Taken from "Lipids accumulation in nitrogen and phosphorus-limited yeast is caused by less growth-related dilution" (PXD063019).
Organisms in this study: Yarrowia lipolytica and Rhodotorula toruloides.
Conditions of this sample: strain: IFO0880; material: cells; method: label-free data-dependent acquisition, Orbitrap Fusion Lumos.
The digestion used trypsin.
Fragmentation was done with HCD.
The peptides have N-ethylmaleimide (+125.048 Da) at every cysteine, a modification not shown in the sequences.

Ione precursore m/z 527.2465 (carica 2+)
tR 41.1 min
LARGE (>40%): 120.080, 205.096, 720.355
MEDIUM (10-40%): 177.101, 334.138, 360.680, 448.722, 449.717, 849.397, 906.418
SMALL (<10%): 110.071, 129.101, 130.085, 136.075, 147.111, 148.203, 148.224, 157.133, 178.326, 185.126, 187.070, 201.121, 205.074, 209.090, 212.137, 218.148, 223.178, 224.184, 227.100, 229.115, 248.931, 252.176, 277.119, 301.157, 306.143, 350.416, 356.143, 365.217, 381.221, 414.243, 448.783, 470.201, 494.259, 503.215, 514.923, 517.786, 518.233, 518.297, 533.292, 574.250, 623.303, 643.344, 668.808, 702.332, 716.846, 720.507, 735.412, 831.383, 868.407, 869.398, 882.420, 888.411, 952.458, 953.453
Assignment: FGEPEEFAK - 99%
Modifications: none
Elemental formula: C49H68N10O16
Monoisotopic mass: 1052.4815 Da
Matched intensity: 75%
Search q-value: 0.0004
Peak annotations: [(720.355, "y6"), (120.080, "imm. F"), (205.096, "b2"), (906.418, "y8"), (360.680, "y6^2+"), (334.138, "b3"), (177.101, "a2"), (849.397, "y7"), (494.259, "y4"), (306.143, "a3"), (187.070, "internal GE"), (365.217, "y3"), (147.111, "y1"), (831.383, "y7-18"), (218.148, "y2"), (623.303, "y5"), (356.143, "internal EPE"), (129.101, "y1-18"), (888.411, "y8-18"), (227.100, "internal EP"), (574.250, "internal PEEFA"), (503.215, "internal PEEF"), (702.332, "y6-18"), (518.233, "prec-18^2+"), (277.119, "internal EF"), (130.085, "y1-17"), (201.121, "y2-17"), (209.090, "internal EP-18")]